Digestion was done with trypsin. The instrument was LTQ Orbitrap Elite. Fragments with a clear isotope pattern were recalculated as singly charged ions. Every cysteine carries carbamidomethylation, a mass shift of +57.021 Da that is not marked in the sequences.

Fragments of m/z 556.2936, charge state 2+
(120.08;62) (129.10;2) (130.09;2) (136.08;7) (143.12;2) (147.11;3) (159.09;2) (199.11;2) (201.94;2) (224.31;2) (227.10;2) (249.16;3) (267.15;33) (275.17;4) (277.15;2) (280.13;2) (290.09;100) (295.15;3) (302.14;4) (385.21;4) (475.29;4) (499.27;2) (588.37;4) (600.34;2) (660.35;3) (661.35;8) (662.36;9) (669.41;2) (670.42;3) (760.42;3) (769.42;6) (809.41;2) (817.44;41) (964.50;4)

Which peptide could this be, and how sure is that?
FFGGDISIQK
Posterior probability: 99%

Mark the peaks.
imm. F at 120.08, y1-H2O+ at 129.10, y1-NH3+ at 130.09, y1+ at 147.11, a2+ at 267.15, y2+ at 275.17, b2+ at 295.15, y4+ at 475.29, y5+ at 588.37, y7+ at 760.42, y8+ at 817.44, y9+ at 964.50